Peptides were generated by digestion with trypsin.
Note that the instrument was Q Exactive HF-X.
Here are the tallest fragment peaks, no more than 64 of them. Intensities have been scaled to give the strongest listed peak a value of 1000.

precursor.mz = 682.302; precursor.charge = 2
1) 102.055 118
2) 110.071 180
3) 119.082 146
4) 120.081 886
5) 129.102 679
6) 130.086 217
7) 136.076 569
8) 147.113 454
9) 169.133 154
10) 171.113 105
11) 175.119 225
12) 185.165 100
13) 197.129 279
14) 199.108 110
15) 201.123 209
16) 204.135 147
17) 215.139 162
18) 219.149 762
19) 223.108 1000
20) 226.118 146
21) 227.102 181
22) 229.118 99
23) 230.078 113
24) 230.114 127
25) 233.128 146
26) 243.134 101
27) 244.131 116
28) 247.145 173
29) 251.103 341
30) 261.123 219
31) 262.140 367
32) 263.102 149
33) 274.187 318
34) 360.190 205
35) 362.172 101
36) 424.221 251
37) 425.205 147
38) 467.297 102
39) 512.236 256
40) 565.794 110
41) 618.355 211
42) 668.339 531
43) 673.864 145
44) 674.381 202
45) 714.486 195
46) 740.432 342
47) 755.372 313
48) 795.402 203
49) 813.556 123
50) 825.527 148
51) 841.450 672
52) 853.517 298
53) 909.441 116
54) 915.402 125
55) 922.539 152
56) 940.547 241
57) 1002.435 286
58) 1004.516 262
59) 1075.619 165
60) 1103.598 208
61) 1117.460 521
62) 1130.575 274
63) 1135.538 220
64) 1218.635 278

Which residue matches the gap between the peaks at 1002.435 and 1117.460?
gap=115.025; residue=aspartate (D); residue mass=115.027

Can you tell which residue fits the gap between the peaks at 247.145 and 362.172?
The distance between the peaks is 115.027, which fits the residue mass of aspartate (D), 115.027.

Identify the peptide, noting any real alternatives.
VFDSC(cam)SPFGGYK (99%)

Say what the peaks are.
120.081 [Imm-F] | 219.149 [a2] | 129.102 [y1-18] | 136.076 [Imm-Y] | 668.339 [y6] | 1117.460 [y10] | 147.113 [y1] | 755.372 [y7] | 1002.435 [y9] | 424.221 [y4] | 130.086 [y1-17] | 247.145 [b2] | 915.402 [y8] | 362.172 [b3]

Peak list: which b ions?
b2 and b3.

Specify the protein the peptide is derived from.
aldehyde dehydrogenase (NAD(+)) (DPMN_103504, A0A9D4HA63, Dreissena polymorpha), residues 478 to 489.

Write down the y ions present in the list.
y1, y4, y6, y7, y8, y9 and y10.